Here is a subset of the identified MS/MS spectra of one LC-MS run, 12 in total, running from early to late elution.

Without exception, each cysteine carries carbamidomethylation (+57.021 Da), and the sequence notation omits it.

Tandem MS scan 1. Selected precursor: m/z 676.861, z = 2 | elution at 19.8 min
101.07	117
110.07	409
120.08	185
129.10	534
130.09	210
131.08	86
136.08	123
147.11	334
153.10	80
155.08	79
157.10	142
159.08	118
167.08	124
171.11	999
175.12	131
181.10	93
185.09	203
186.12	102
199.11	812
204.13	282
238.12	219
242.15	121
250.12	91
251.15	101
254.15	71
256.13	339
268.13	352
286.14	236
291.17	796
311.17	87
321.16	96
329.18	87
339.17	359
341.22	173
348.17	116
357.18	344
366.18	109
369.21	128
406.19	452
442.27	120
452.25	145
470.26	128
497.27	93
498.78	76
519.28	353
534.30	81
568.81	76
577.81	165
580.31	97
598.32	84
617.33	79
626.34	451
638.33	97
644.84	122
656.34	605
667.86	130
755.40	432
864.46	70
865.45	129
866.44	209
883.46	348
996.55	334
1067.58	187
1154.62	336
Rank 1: TPSALQVHLDSGK
Probability: 99%
Not ruled out: none in contention
PTMs: none | Matched intensity: 91% | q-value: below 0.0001 | Precursor neutral mass: 1351.707 Da
Peaks accounted for:
171.11	a2
199.11	b2
291.17	y3
656.34	y6
129.10	y1-18
406.19	y4
626.34	y12^2
755.40	y7
110.07	imm H
339.17	b4-18
519.28	y5
268.13	b3-18
883.46	y8
357.18	b4
256.13	int PSA
1154.62	y11
996.55	y9
147.11	y1
204.13	y2
286.14	b3
238.12	int PSA-18
130.09	y1-17
866.44	y8-17
185.09	int PS
1067.58	y10
341.22	int LQV
577.81	y11^2
452.25	b5-18
157.10	int PS-28
667.86	p-18^2
865.45	y8-18
369.21	int PSAL
470.26	b5
167.08	int PS-18
242.15	int LQ
442.27	a5
159.08	int SA
101.07	imm Q
366.18	int HLD
186.12	y2-18
251.15	int HL
638.33	y6-18
580.31	b6-18
497.27	int PSALQ
181.10	b2-18
329.18	a4
131.08	int SA-28
598.32	b6
534.30	y10^2
617.33	y12-18^2
568.81	y11-18^2
498.78	y9^2

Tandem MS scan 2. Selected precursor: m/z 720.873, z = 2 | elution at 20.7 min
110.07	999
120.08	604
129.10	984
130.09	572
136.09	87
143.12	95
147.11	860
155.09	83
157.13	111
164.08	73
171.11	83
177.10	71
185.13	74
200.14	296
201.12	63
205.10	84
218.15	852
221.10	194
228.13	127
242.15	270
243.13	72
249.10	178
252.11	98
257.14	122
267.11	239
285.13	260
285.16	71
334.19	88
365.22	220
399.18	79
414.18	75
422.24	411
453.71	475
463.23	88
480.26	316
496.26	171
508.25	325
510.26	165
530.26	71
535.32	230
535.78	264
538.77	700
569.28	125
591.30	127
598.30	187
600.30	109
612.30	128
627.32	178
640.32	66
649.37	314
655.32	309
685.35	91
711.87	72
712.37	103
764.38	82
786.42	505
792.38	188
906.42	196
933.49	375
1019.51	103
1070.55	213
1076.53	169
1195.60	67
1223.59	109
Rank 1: AGIEHFHNLGFAK
Probability: 99%
Not ruled out: none in contention
PTMs: none | Matched intensity: 91% | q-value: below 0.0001 | Precursor neutral mass: 1439.731 Da
Peaks accounted for:
110.07	imm H
129.10	y1-18
147.11	y1
218.15	y2
538.77	b10^2
120.08	imm F
130.09	y1-17
786.42	y7
453.71	b8^2
422.24	y4
933.49	y8
508.25	b5
480.26	a5
649.37	y6
655.32	b6
200.14	y2-18
242.15	b3
535.78	y9^2
285.13	int HF
267.11	int EH
535.32	y5
365.22	y3
1070.55	y9
906.42	b8
792.38	b7
627.32	a6
249.10	int EH-18
1076.53	b10
510.26	b9^2
612.30	b11^2
228.13	int NL
591.30	y10-18^2
257.14	int HF-28
1223.59	b11
600.30	y10^2
1019.51	b9
712.37	p-17^2
252.11	int HN
143.12	int GI-28
685.35	y12^2
205.10	int GF
171.11	int GI
764.38	a7
399.18	int FHN
414.18	int EHF
711.87	p-18^2
243.13	int IE
177.10	int GF-28
285.16	int NLG
530.26	b10-17^2
1195.60	a11
201.12	y2-17

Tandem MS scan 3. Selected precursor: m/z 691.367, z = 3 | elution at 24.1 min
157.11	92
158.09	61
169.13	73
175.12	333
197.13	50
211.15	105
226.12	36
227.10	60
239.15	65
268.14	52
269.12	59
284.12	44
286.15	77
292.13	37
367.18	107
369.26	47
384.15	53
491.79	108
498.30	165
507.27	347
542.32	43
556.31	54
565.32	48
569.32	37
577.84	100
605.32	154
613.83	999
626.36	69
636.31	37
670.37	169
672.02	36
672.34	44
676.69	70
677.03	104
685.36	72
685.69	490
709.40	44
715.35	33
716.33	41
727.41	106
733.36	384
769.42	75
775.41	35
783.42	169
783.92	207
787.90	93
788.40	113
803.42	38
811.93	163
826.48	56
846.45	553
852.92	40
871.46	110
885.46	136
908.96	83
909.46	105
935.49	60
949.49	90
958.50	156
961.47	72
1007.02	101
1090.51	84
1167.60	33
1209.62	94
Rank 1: RVIEQTVREDLPEGFQR
Probability: 99%
Not ruled out: none in contention
PTMs: none | Matched intensity: 82% | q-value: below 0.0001 | Precursor neutral mass: 2071.079 Da
Peaks accounted for:
613.83	b10^2
846.45	y7
685.69	p-17^3
733.36	y6
507.27	y4
175.12	y1
783.92	b13^2 13C
783.42	b13^2
670.37	b11^2
498.30	b4
811.93	b14^2
958.50	y16^2
605.32	b10-17^2
885.46	b15^2
788.40	y13^2 13C
491.79	b8^2
367.18	y6^2
727.41	b6
909.46	y15^2 13C
1209.62	b10-17
787.90	y13^2
157.11	y1-18
949.49	b16^2
1090.51	y9
908.96	y15^2
286.15	y2-17
685.36	p-18^3
961.47	y8
626.36	b5
239.15	b2-17
158.09	y1-17
227.10	int PE
826.48	b7
556.31	b9^2
369.26	b3
709.40	b6-18
284.12	int PEG
716.33	y6-17
803.42	b14-17^2
636.31	y5
715.35	y6-18

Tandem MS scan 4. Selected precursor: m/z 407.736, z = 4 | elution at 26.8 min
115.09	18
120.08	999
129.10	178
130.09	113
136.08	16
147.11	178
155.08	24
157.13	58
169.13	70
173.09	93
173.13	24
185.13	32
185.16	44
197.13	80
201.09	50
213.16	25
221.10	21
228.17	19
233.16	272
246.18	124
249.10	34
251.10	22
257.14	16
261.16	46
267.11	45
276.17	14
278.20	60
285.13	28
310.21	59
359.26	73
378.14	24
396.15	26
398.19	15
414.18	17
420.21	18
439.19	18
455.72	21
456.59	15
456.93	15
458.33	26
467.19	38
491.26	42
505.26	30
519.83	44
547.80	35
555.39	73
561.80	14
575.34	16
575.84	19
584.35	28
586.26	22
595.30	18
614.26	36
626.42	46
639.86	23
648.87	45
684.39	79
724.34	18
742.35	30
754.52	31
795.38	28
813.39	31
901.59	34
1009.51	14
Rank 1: FLAEEHFKAPVIVK
Probability: 99%
Not ruled out: none in contention
PTMs: none | Matched intensity: 87% | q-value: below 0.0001 | Precursor neutral mass: 1626.915 Da
Peaks accounted for:
120.08	imm F
233.16	a2
129.10	y1-18
147.11	y1
246.18	y2
130.09	y1-17
173.09	int AE-28
197.13	int PV
684.39	y12^2
555.39	y5
359.26	y3
169.13	int PV-28
278.20	y5^2
310.21	int PVI
157.13	int LA-28
201.09	int AE
261.16	b2
626.42	y6
648.87	y11^2
267.11	int EH
185.16	int VI-28
519.83	y9^2
467.19	int AEEH
249.10	int EH-18
901.59	y8
185.13	int LA
754.52	y7
285.13	int HF
584.35	y10^2
396.15	int EEH
458.33	y4
213.16	int VI
378.14	int EEH-18
639.86	y11-18^2
228.17	y2-18
575.84	y10-18^2 13C
414.18	int EHF
575.34	y10-18^2
257.14	int HF-28
456.93	y12^3 13C
456.59	y12^3
276.17	int FK

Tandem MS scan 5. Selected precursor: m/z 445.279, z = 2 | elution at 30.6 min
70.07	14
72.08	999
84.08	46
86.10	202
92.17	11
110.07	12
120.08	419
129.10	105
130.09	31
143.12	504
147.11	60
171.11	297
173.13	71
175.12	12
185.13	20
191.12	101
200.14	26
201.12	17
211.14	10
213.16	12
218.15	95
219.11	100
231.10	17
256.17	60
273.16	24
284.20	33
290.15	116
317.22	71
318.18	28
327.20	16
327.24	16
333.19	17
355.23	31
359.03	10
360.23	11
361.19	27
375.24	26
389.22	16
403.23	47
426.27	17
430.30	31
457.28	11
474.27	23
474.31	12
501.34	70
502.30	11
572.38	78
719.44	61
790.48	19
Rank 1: VAFAALVAK
Probability: 99%
Not ruled out: none in contention
PTMs: none | Matched intensity: 92% | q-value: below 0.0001 | Precursor neutral mass: 888.543 Da
Peaks accounted for:
72.08	imm V
143.12	a2
120.08	imm F
171.11	b2
86.10	imm L/I
290.15	int AFA
129.10	y1-18
191.12	int AF-28
219.11	int AF
218.15	y2
572.38	y6
317.22	y3
501.34	y5
719.44	y7
256.17	int AAL
147.11	y1
403.23	int FAAL
84.08	imm K-17
284.20	int ALV
430.30	y4
355.23	int AALV
130.09	y1-17
318.18	b3
361.19	int AFAA
200.14	y2-18
185.13	int AL
790.48	y8
201.12	y2-17
389.22	b4
213.16	int LV
360.23	y7^2

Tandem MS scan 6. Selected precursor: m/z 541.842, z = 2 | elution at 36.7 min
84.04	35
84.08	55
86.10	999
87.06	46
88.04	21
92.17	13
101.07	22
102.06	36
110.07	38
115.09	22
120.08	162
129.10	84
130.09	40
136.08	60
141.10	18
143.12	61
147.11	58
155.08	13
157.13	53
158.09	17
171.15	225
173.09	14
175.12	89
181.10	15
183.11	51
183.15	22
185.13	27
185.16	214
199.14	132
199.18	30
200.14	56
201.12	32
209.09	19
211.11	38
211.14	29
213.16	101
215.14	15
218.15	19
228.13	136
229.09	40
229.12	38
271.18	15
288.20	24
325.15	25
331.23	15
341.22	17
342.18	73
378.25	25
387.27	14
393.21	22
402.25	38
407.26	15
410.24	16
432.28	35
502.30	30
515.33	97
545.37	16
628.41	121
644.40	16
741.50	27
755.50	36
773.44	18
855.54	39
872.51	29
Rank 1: INNLLINLR
Probability: 90%
Not ruled out: none in contention
PTMs: none | Matched intensity: 48% | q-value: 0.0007 | Precursor neutral mass: 1081.669 Da
Peaks accounted for:
86.10	imm L/I
228.13	b2
628.41	y5
515.33	y4
175.12	y1
342.18	b3
200.14	a2
87.06	imm N
229.09	int NN
855.54	y7
211.11	b2-17
402.25	y3
741.50	y6
325.15	b3-17
288.20	y2
341.22	int NLL
158.09	y1-17
271.18	y2-17
Apparently also in the isolation window: VVEPLITLAK [z=2] - y1 147.11, b2 199.14, y2 218.15, y3 331.23, y4 432.28, y5 545.37, y7 755.50

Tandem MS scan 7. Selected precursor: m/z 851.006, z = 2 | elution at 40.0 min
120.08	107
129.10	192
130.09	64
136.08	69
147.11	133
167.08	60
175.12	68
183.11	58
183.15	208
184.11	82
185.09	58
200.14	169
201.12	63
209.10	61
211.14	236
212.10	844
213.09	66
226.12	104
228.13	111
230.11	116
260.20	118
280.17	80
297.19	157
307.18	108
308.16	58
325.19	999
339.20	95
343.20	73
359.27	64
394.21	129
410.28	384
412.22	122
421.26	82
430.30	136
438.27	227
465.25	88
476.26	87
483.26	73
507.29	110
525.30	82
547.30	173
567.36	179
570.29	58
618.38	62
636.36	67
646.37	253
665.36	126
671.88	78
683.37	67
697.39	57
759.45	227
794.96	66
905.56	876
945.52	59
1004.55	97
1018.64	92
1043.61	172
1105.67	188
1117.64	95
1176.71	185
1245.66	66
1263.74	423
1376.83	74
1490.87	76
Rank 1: LPNISASIPQLHAVIK
Probability: 99%
Not ruled out: none in contention
PTMs: none | Matched intensity: 82% | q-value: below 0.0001 | Precursor neutral mass: 1699.997 Da
Peaks accounted for:
325.19	b3
905.56	y8
212.10	int PN
1263.74	y12
410.28	a4
646.37	int PQLHAV
211.14	b2
438.27	b4
183.15	a2
129.10	y1-18
1105.67	y10
1176.71	y11
567.36	y5
547.30	int PQLHA
200.14	int NI-28
297.19	a3
430.30	y4
147.11	y1
665.36	b7-18
412.22	int PNIS
260.20	y2
228.13	int NI
507.29	b5-18
307.18	b3-18
226.12	int PQ
339.20	int IPQ
1018.64	y9
476.26	int PQLH
525.30	b5
421.26	int LHAV
184.11	int PN-28
671.88	b13^2
1490.87	y14
1376.83	y13
483.26	int PNISA
683.37	b7
636.36	b12^2
359.27	y3
130.09	y1-17
201.12	int IS
209.10	int HA
183.11	int IS-18
308.16	b3-17
570.29	int PNISAS

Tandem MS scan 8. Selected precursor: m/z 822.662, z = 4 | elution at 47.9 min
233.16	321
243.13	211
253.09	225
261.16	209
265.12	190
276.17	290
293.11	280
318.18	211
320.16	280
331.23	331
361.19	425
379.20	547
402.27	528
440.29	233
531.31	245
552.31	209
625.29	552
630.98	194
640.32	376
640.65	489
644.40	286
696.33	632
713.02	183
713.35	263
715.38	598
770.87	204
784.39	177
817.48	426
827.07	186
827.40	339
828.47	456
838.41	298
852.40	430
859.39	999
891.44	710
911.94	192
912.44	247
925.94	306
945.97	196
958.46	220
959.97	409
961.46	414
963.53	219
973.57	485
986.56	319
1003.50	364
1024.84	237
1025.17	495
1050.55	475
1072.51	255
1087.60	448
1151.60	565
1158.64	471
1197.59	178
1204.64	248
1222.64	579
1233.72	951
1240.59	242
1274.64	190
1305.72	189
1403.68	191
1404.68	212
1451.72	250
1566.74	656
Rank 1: SKYELEQYRQELVDHFATSATM[Oxidation]LEALAK
Probability: 99%
Not ruled out: none in contention
PTMs: oxidation on M22 | Matched intensity: 42% | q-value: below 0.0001 | Precursor neutral mass: 3286.619 Da
Peaks accounted for:
891.44	b14^2
1222.64	y12
1151.60	y11
379.20	b3
402.27	y4
1025.17	y26^3 13C
640.65	b15^3 13C
1050.55	y10
1158.64	y12-64
1087.60	y11-64
361.19	b3-18
959.97	b15^2
640.32	b15^3
331.23	y3
986.56	y10-64
644.40	y6
320.16	int FAT
713.35	b17^3 13C
531.31	y5
1240.59	b21-17^2
1024.84	y26^3
963.53	y9
713.02	b17^3
1197.59	b9
784.39	b12^2
Apparently also in the isolation window: GVNGYVGIEQETFNVYAGYETR [z=3] - y2 276.17, y5 625.29, y6 696.33, y7 859.39, y8 958.46, y9 1072.51

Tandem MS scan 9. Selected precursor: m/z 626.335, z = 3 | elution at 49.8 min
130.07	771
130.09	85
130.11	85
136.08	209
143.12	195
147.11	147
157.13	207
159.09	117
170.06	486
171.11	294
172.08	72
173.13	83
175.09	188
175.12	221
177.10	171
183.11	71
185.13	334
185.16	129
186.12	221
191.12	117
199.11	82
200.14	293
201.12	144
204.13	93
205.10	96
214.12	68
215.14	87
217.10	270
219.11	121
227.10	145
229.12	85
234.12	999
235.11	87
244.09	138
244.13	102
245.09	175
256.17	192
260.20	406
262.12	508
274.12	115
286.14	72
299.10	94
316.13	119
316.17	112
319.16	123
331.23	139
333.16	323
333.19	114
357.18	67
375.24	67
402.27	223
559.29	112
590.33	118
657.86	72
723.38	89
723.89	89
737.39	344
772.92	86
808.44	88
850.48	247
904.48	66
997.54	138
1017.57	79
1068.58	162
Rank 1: NFAVDQGKLEEMIAAKL
Probability: 99%
Not ruled out: none in contention
PTMs: none | Matched intensity: 32% | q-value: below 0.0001 | Precursor neutral mass: 1875.983 Da
Peaks accounted for:
234.12	a2
262.12	b2
260.20	y2
333.16	b3
402.27	y4
256.17	int IAA
245.09	b2-17
331.23	y3
316.13	b3-17
723.89	y13^2 13C
723.38	y13^2
808.44	y15^2
772.92	y14^2
1017.57	y9
286.14	int AVD
904.48	y8

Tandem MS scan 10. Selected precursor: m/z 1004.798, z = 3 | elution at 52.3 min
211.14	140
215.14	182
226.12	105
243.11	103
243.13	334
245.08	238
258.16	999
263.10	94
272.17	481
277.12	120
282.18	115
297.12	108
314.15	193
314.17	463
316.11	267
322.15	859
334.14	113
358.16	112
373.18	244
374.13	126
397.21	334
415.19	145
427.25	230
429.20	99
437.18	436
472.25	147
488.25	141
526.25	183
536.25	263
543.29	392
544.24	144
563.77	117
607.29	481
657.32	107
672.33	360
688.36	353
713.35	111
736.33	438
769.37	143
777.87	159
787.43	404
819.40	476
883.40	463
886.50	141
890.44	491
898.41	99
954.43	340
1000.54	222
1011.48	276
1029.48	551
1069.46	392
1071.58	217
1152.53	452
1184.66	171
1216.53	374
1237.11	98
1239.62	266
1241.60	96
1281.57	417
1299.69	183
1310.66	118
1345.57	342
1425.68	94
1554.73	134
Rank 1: ANQTELDKEPIADEIEFDAFEAVDM[Oxidation]R
Probability: 99%
Not ruled out: none in contention
PTMs: oxidation on M25 | Matched intensity: 77% | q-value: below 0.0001 | Precursor neutral mass: 3011.372 Da
Peaks accounted for:
258.16	y2-64
322.15	y2
1029.48	b9
890.44	y8-64
607.29	y5
819.40	y7-64
883.40	y7
1152.53	y10-64
736.33	y6
437.18	y3
1281.57	y11-64
543.29	y5-64
1069.46	y9
1216.53	y10
672.33	y6-64
1345.57	y11
954.43	y8
397.21	int PIAD
243.13	int EL
316.11	int ADE
1239.62	b11
536.25	y4
373.18	y3-64
245.08	int DE
314.15	b3
526.25	int PIADE
215.14	int EL-28
777.87	b14^2
472.25	y4-64
415.19	b4
544.24	b5
211.14	int PI
1554.73	b14
277.12	int EF
1310.66	b12
563.77	b10^2
282.18	int PIA
334.14	int FDA
358.16	int ELD
713.35	b13^2
297.12	b3-17
657.32	b6
243.11	int NQ
429.20	int IADE
263.10	int FD
1425.68	b13
Apparently also in the isolation window: ALELLM[Oxidation]EEQGIVENKDLANVVSLSEPR [z=3] - y2 272.17, b3 314.17, b4 427.25, y4 488.25, y6 688.36, y7 787.43, y8 886.50, y9 1000.54, y10 1071.58, y11 1184.66, y12 1299.69

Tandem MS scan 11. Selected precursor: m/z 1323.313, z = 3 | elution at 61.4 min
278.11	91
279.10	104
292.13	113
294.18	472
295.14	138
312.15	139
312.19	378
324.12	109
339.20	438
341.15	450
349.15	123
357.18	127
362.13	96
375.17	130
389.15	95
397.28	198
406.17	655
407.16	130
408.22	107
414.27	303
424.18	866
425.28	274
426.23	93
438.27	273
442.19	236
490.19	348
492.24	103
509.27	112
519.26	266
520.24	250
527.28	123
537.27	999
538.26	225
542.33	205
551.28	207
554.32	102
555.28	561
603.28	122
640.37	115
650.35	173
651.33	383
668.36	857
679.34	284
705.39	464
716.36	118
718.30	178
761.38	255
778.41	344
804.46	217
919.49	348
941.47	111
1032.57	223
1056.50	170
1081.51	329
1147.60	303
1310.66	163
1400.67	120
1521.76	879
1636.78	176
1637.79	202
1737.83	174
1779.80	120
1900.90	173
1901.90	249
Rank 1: ENPTLIPNEPIQVYDTSGVYTDPNYDIDVYQGLPK
Probability: 90%
Not ruled out: none in contention
PTMs: none | Matched intensity: 78% | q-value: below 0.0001 | Precursor neutral mass: 3966.917 Da
Peaks accounted for:
537.27	b5-18
1521.76	y13
424.18	b4-18
668.36	b6
555.28	b5
294.18	int PTL-18
705.39	y6
341.15	b3
339.20	int PIQ
651.33	b6-17
312.19	int PTL
490.19	int DPNY
919.49	y8
414.27	y4
1147.60	y10
679.34	int PNEPIQ
425.28	int PTLI
438.27	int LIPN
761.38	y13^2
1901.90	y16 13C
442.19	b4
538.26	b5-17
1032.57	y9
804.46	y7
551.28	int PNEPI
542.33	y5
1637.79	y14 13C
718.30	int PNYDID
1636.78	y14
1737.83	y15
650.35	b6-18
1900.90	y16
1310.66	y11
375.17	int PNY
349.15	int YQG
527.28	a5
603.28	int PNYDI
716.36	int PIQVYD
640.37	a6
292.13	int YQ
324.12	b3-17
279.10	int YD
426.23	int NPTL
278.11	int NY

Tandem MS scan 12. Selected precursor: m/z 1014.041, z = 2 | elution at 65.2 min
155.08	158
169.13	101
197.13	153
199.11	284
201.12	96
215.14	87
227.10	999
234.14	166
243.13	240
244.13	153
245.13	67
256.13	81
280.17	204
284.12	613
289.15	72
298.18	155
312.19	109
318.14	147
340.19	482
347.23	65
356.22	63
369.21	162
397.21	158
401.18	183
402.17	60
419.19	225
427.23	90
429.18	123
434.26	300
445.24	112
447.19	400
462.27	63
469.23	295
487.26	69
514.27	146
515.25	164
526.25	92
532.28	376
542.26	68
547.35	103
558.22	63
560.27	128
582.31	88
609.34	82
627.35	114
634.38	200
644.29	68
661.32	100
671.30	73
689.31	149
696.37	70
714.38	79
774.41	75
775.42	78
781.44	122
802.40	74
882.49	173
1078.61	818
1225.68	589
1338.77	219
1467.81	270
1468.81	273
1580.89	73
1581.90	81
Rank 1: YGPEIEIFPVTFSISLSK
Probability: 99%
Not ruled out: none in contention
PTMs: none | Matched intensity: 64% | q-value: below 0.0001 | Precursor neutral mass: 2026.067 Da
Peaks accounted for:
1078.61	y10
284.12	int GPE
1225.68	y11
340.19	int PEI
447.19	b4
532.28	a5
434.26	y4
469.23	int PEIE
1468.81	y13 13C
1467.81	y13
419.19	a4
1338.77	y12
280.17	int PVT-18
634.38	y6
882.49	y8
234.14	y2
397.21	int GPEI
298.18	int PVT
689.31	b6
318.14	b3
560.27	b5
429.18	b4-18
781.44	y7
445.24	int FPVT
547.35	y5
661.32	a6
582.31	int PEIEI
1581.90	y14 13C
802.40	b7
1580.89	y14
671.30	b6-18
487.26	int EIFP
542.26	b5-18
347.23	y3
356.22	int IEI

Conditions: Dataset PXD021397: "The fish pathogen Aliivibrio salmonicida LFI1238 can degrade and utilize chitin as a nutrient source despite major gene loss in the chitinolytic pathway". Source organism: Aliivibrio salmonicida LFI1238. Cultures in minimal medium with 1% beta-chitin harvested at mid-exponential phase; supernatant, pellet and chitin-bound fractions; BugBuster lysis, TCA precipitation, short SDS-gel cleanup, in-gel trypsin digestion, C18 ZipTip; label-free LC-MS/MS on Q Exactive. The sample: strain: LFI1238; medium: minimal medium with 1% beta-chitin as sole carbon source; time: mid-exponential phase. Protein digestion was performed with trypsin. Instrument: Q Exactive, HCD.